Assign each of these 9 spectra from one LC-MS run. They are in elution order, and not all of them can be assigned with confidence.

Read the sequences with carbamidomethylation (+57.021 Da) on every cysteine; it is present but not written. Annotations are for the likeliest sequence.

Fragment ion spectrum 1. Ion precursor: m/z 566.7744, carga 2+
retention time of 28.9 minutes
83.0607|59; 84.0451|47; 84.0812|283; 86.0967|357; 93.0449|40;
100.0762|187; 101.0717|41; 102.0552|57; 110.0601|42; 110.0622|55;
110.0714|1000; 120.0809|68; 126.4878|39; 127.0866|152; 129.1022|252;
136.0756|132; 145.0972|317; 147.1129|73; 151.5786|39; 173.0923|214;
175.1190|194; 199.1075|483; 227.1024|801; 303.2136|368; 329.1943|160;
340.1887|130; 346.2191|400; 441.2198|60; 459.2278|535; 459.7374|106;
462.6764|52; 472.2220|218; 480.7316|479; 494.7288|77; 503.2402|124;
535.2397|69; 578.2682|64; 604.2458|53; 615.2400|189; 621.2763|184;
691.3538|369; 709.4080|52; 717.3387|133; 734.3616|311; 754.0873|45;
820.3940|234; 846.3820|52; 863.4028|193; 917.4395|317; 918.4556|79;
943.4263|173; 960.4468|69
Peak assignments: 175.1190: y1; 346.2191: y2; 621.2763: y4; 734.3616: y5; 863.4028: y6; 960.4468: y7; 480.7316: y7^2; 173.0923: b2; 329.1943: y2-NH3; 604.2458: y4-NH3; 717.3387: y5-NH3; 846.3820: y6-NH3; 943.4263: y7-NH3; 472.2220: y7-NH3^2; 145.0972: a2; 340.1887: int PEL; 615.2400: int PELCD; 84.0451: imm E-H2O; 86.0967: imm L/I; 102.0552: imm E
Match: ATPELCDK(carb)R
Assignment confidence: 90%
Formula: C45H77N15O17S
Matched intensity: 38%
Order taken from the database: A1-T2, C6-D7

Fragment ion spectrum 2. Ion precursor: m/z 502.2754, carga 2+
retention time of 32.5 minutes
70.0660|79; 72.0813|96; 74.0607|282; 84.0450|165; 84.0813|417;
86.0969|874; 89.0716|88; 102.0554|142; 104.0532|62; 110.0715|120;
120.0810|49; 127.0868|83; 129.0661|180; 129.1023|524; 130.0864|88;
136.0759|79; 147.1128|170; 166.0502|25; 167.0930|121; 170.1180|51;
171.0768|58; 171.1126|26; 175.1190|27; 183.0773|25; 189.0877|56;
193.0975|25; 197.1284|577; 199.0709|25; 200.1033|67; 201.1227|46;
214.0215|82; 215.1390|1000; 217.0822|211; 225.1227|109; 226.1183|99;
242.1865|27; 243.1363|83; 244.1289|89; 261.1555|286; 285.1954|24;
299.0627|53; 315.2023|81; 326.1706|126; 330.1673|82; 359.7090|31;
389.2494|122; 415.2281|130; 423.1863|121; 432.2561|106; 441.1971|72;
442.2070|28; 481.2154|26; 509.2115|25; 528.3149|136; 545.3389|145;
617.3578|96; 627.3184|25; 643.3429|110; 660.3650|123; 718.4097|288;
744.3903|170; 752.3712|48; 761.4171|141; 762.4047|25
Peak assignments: 147.1128: y1; 261.1555: y2; 432.2561: y3; 545.3389: y4; 660.3650: y5; 761.4171: y6; 243.1363: b2; 129.1023: y1-H2O; 130.0864: y1-NH3; 244.1289: y2-NH3; 415.2281: y3-NH3; 528.3149: y4-NH3; 643.3429: y5-NH3; 744.3903: y6-NH3; 225.1227: b2-H2O; 326.1706: b3-H2O; 441.1971: b4-H2O; 102.0554: a1; 215.1390: a2; 189.0877: int TD-CO; 199.0709: int TD-H2O; 217.0822: int TD; 330.1673: int ITD; 74.0607: imm T; 84.0450: imm E-H2O; 84.0813: imm K-NH3; 86.0969: imm L/I
Match: EITDLK(carb)NK
Assignment confidence: 90%
Formula: C42H74N12O16
Matched intensity: 66%
Order taken from the database: E1-I2

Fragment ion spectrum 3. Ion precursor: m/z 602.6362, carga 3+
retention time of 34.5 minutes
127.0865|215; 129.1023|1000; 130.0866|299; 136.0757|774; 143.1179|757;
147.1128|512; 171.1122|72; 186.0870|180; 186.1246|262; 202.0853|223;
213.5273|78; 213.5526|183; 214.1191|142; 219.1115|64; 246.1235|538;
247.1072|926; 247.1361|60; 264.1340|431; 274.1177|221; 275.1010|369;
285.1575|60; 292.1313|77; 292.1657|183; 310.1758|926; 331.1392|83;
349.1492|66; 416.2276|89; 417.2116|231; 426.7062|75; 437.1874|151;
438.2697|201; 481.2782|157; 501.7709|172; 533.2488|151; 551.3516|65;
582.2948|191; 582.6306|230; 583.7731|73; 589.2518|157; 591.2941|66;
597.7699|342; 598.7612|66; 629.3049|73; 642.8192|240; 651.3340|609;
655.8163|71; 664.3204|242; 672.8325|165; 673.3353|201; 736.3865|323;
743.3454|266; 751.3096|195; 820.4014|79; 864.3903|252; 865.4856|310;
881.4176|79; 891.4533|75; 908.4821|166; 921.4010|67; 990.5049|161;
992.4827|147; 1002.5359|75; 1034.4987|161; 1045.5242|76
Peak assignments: no ion series assigned
Match: not identified

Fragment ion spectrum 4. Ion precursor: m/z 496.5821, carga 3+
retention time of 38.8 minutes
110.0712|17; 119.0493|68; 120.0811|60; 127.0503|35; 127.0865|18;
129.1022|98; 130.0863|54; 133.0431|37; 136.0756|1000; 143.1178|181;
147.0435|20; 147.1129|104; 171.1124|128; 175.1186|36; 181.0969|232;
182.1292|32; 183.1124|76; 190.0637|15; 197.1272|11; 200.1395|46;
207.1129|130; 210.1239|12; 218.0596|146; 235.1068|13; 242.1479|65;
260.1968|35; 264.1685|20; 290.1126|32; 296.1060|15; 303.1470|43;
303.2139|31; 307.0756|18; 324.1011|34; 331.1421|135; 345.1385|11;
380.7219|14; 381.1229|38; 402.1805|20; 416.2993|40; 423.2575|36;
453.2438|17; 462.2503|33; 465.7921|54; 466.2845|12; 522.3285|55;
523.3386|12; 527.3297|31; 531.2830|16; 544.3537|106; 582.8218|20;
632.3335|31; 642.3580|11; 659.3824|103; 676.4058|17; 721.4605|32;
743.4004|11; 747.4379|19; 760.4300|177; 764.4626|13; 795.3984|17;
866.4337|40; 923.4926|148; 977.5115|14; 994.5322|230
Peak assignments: 147.1129: y1; 416.2993: y3; 544.3537: y4; 659.3824: y5; 760.4300: y6; 380.7219: y6^2; 923.4926: y7; 462.2503: y7^2; 994.5322: y8; 582.8218: y10^2; 324.1011: b2; 381.1229: b3; 129.1022: y1-H2O; 130.0863: y1-NH3; 200.1395: y3-NH3^2; 527.3297: y4-NH3; 264.1685: y4-NH3^2; 642.3580: y5-NH3; 743.4004: y6-NH3; 453.2438: y7-H2O^2; 977.5115: y8-NH3; 296.1060: a2; 143.1178: int GI-CO; 171.1124: int GI; 190.0637: int CG-CO; 207.1129: int AY-CO; 218.0596: int CG; 235.1068: int AY; 242.1479: int GIA; 331.1421: int CGI; 345.1385: int TDQ; 402.1805: int CGIA; 133.0431: imm C(cam); 136.0756: imm Y
Match: YCGIAYTDQVR(me)K
Assignment confidence: 70%

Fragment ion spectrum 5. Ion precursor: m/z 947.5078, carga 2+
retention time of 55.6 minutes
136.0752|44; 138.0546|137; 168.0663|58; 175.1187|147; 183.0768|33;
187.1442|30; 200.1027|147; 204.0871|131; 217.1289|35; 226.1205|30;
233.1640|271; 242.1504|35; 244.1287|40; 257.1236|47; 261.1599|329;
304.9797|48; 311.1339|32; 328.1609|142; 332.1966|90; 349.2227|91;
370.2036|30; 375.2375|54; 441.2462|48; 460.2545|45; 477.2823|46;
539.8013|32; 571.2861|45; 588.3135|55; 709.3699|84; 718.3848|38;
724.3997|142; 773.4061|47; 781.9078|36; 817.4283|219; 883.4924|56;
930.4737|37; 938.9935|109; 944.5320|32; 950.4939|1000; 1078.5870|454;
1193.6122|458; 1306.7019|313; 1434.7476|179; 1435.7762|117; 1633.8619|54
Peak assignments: no ion series assigned
Match: no reliable match

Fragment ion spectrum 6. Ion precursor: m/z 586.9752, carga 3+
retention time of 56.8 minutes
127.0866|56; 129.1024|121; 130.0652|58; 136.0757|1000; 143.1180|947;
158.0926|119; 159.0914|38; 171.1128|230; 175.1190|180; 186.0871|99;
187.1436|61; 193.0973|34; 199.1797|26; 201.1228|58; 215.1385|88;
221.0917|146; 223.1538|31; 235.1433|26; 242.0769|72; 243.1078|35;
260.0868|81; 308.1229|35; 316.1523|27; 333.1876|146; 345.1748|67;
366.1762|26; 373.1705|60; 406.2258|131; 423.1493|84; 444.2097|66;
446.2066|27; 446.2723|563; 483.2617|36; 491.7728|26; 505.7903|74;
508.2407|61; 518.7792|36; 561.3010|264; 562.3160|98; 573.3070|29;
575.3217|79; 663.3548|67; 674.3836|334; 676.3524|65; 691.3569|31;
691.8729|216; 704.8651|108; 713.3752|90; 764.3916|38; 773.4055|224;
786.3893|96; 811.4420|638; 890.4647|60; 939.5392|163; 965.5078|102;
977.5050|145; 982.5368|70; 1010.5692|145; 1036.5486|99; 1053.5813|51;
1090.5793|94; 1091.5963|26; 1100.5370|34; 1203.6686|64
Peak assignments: 175.1190: y1; 333.1876: y3; 446.2723: y4; 561.3010: y5; 674.3836: y6; 811.4420: y7; 406.2258: y7^2; 939.5392: y8; 1010.5692: y9; 505.7903: y9^2; 691.8729: y13^2; 773.4055: y14^2; 158.0926: y1-NH3; 704.8651: b13-H2O^2; 143.1180: int IG-CO; 171.1128: int IG; 193.0973: int YG-CO; 221.0917: int YG; 242.0769: int GSD-H2O; 260.0868: int GSD; 308.1229: int YGS; 316.1523: int SDL; 366.1762: int HID; 373.1705: int GSDL; 423.1493: int YGSD; 136.0757: imm Y
Match: (carb)-AVYGSDLAKHIDIGTR
Assignment confidence: 55%
Close rivals: AVYGSDLAK(carb)HIDIGTR, probability 25%

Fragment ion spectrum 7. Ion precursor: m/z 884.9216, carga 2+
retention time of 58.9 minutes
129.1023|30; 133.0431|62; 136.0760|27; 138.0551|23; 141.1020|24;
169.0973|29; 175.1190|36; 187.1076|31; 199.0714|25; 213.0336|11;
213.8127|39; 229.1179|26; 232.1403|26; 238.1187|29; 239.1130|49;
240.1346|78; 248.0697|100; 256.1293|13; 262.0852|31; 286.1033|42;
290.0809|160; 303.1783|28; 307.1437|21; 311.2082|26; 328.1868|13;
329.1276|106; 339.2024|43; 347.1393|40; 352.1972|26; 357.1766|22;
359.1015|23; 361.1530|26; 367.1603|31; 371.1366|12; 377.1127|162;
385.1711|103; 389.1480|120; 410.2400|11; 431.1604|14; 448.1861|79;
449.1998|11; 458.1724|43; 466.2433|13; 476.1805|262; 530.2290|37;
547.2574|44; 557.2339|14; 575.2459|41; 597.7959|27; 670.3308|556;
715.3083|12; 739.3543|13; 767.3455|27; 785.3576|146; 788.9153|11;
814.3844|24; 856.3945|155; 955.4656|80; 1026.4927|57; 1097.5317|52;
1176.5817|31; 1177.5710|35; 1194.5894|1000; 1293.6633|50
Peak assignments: 175.1190: y1; 232.1403: y2; 303.1783: y3; 466.2433: y4; 670.3308: y6; 785.3576: y7; 856.3945: y8; 955.4656: y9; 1026.4927: y10; 1097.5317: y11; 1194.5894: y12; 597.7959: y12^2; 1293.6633: y13; 187.1076: b2; 347.1393: b3; 476.1805: b4; 575.2459: b5; 814.3844: b8; 1177.5710: y12-NH3; 169.0973: b2-H2O; 329.1276: b3-H2O; 458.1724: b4-H2O; 557.2339: b5-H2O; 448.1861: a4; 547.2574: a5; 229.1179: int EV; 240.1346: int PAA; 248.0697: int SC; 262.0852: int CE-CO; 290.0809: int CE; 339.2024: int VPAA; 357.1766: int AVAN(deam); 359.1015: int SCE-H2O; 371.1366: int CEV-H2O; 377.1127: int SCE; 389.1480: int CEV; 410.2400: int PAAVA; 133.0431: imm C(cam); 136.0760: imm Y
Match: VSCEVPAAVAN(deam)GFYAGR
Assignment confidence: 99%
Formula: C77H117N21O25S
Matched intensity: 85%
Order taken from the database: V1-S2, G12-F13

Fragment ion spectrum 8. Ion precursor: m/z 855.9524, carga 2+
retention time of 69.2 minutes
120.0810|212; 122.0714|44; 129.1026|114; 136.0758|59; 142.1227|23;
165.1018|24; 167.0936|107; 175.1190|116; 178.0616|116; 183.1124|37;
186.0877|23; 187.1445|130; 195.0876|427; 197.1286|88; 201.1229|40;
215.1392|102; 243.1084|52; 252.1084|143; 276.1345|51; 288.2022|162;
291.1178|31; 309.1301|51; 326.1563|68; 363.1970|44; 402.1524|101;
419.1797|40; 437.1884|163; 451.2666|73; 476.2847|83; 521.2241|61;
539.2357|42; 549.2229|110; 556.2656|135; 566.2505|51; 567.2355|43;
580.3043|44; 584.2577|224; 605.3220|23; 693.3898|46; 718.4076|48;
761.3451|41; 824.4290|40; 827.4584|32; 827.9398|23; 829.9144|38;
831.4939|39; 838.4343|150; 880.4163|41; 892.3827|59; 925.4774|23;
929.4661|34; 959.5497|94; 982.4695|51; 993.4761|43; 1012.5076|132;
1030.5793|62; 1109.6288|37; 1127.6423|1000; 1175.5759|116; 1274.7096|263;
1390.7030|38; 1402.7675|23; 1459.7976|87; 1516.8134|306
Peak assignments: 605.3220: y5; 718.4076: y6; 129.1026: y1-H2O; 120.0810: imm F
Match: LLFTSK(carb)MELEIESK
Assignment confidence: 20%
Close rivals: (carb)-LLFTSKMELEIESK, probability 5%; LLFTSKMELEIESK(carb), probability 5%

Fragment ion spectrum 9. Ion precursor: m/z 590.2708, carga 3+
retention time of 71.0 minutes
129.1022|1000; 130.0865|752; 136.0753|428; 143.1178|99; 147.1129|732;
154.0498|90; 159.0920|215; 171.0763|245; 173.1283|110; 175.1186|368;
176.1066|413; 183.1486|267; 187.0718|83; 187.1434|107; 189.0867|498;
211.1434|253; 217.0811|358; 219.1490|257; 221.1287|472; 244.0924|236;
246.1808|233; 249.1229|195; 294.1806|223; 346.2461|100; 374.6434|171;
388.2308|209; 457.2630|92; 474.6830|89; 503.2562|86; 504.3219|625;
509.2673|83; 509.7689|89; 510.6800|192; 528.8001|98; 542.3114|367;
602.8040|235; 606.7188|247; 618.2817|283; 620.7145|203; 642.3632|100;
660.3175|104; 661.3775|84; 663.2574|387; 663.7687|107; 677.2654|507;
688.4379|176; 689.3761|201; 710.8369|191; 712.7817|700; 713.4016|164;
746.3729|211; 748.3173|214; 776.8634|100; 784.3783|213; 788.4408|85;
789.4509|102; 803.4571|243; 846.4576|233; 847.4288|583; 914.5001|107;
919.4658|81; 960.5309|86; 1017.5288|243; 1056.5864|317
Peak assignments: 147.1129: y1; 246.1808: y2; 173.1283: y3^2; 776.8634: y14^2; 217.0811: b2; 129.1022: y1-H2O; 130.0865: y1-NH3; 189.0867: a2; 136.0753: imm Y
Match: SETSGYLEDGYLAVVK with a calcium ion in place of two protons (+37.947 Da) (unlocalised)
Assignment confidence: 40%

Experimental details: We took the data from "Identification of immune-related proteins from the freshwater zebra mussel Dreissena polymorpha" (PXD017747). Taxonomy: Dreissena polymorpha. Digestion was done with trypsin. Instrument used: Q Exactive HF.